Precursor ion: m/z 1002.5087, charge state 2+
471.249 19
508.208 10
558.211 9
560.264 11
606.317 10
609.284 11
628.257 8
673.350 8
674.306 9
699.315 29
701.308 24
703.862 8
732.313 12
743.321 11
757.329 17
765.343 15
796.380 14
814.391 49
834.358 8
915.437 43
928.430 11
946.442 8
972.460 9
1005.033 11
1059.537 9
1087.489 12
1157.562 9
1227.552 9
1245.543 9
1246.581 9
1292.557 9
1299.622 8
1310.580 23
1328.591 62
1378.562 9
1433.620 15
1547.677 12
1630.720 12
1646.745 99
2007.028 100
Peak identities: 1646.745: b17+, 1328.591: b14-H2O+, 814.391: b8+, 915.437: b9+, 701.308: b7+, 471.249: b5+, 796.380: b8-H2O+, 1547.677: b16+, 1087.489: b11+, 1227.552: b13-H2O+, 972.460: b10+, 1245.543: b13+
Proposed sequence: VATAQDDITGDGTTSNVLII (confidence 99%)
Chemical formula: C84H142N22O34
Theoretical neutral mass: 2003.0059 Da
Share of listed intensity explained: 47%
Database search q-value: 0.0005
Protein match: T-complex protein 1 subunit zeta (Cct6a, P80317)
Position in protein: 80-99
Precursor neutral mass: 2003.003 Da
Termini: one end was not made by the enzyme

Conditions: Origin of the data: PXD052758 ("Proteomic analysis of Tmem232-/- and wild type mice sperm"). Sample: Mus musculus. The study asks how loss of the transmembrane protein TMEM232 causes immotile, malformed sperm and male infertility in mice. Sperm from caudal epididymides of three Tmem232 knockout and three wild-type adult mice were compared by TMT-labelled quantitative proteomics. Sample details: material: sperm from caudal epididymis; time: 8 weeks old; multiplexed genotypes: Tmem232 knockout and wild type. Proteolytic enzyme: trypsin. Analysis was carried out on timsTOF Pro. The software merged each recognised isotope cluster into one peak at charge 1.